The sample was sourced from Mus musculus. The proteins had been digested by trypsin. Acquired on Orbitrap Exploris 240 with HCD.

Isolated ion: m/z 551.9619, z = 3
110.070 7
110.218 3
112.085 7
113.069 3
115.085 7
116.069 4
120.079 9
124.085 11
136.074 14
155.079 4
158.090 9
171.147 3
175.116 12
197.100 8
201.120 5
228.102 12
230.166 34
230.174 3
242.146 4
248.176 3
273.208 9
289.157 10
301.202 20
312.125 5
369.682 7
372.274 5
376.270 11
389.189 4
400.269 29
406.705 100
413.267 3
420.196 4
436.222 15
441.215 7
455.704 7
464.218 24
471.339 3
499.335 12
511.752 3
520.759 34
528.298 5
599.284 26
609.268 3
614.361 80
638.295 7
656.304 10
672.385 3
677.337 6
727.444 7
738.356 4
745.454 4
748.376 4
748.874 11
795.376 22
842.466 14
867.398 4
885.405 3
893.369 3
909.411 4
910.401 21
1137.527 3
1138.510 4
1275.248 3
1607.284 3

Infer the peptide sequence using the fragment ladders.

Precursor m/z 551.9619, charge 3+, neutral mass 1652.864 Da.

y series, reading in from the C-terminus, initial value water plus a proton (19.018):
y1 175.116: +156.098 = R
y? 289.157: +114.041 = maybe N, or G + G
y? 436.222: +147.065 = F
y? 599.284: +163.062 = Y
From the last y ion up to MH+: 1054.59 = a gap, left open

From a start of one proton (1.007), the b ions read from the N-terminal end:
b1 301.202: +300.195 = A with the terminal +229.16
b2 400.269: +99.067 = V
b3 499.335: +99.066 = V
b4 614.361: +115.026 = D
b5 727.444: +113.083 = L/I
b6 842.466: +115.022 = maybe D

Between the cleavages of b 842.466 and y 599.284, by the precursor mass: 213.13 = a gap consistent with G + R, or N + V

Result: [+229.1629]-AVVDL[115.022][213.13]YF[114.041]R, incomplete where a mass is shown. Each L may be isoleucine.

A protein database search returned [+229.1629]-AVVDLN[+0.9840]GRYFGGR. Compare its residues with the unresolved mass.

Gap 115.022 -> N[+0.9840] (115.027)
Gap 213.13 -> GR (213.123)
Gap 114.041 -> GG (114.043)
Peptide mass: 1652.884 Da (calculated).

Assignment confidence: 0.99
Identified fragments:
- 175.116: y(1) +R
- 289.157: y(3) +GG
- 436.222: y(4) +F
- 599.284: y(5) +Y
- 406.705: y(7)++ +GR
- 464.218: y(8)++ +N[+0.9840]
- 520.759: y(9)++ +L
- 677.337: y(12)++ +VVD
- 301.202: b(1) +[+229.1629]-A
- 400.269: b(2) +V
- 499.335: b(3) +V
- 614.361: b(4) +D
- 727.444: b(5) +L
- 842.466: b(6) +N[+0.9840]
- 528.298: b(8)++ +GR
- 158.090: y(1)-NH3
- 738.356: y(6)-NH3
- 369.682: y(6)-NH3++
- 795.376: y(7)-NH3
- 910.401: y(8)-NH3
- 455.704: y(8)-NH3++
- 1137.527: y(10)-H2O
- 1138.510: y(10)-NH3
- 273.208: a(1)
- 372.274: a(2)
- 471.339: a(3)
- 112.085: immonium R-NH3
- 120.079: immonium F
- 136.074: immonium Y
- 230.166: cleaved tag